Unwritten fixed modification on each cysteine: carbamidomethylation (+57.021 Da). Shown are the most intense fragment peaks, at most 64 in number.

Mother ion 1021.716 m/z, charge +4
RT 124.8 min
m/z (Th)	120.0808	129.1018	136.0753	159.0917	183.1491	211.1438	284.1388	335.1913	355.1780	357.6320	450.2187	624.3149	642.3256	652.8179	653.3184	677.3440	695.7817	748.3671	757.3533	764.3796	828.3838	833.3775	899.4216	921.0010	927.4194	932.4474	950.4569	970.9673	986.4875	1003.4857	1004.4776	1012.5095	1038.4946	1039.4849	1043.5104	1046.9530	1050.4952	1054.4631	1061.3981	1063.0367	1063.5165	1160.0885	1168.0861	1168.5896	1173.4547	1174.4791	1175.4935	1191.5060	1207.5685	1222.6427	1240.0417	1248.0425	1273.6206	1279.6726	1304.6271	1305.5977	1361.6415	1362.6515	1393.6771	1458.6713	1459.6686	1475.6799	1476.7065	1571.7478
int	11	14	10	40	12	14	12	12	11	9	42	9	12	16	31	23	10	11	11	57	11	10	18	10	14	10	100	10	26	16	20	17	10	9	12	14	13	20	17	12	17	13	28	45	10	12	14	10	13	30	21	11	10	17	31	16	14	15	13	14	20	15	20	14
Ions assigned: 950.4569 is y8, 764.3796 is y7, 450.2187 is y4, 159.0917 is y3-H2O++, 1304.6271 is y11, 677.3440 is y6, 1240.0417 is b23-NH3++, 1004.4776 is y9-NH3, 1459.6686 is y13-NH3 isotope, 1061.3981 is b9, 1003.4857 is y9-H2O, 652.8179 is y11++, 1475.6799 is y13, 1362.6515 is y12 isotope, 1571.7478 is y14-NH3, 927.4194 is b26+++, 1458.6713 is y13-NH3, 1361.6415 is y12, 129.1018 is y1-H2O, 1207.5685 is y10, 1174.4791 is b10, 335.1913 is y3, 284.1388 is internal PW, 355.1780 is internal PWA, 120.0808 is imm(F), 136.0753 is imm(Y), 932.4474 is y8-H2O
Top candidate: (+26.02)-HMNADTDYSIAEAAFNKGETAMTINGPWAWSNIDTSK
Confidence: about even

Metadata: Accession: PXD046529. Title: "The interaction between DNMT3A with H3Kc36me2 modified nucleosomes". The sample under study is from Homo sapiens. Recorded for this sample: material: recombinant DNMT3A1 (1-427) in complex with H3Kc36me2 nucleosomes; treatment: EDC/sulfo-NHS cross-linking; extract: gel bands above DNMT3A1 1-427, tryptic digest. Protease used: trypsin. Run on Orbitrap Fusion Lumos.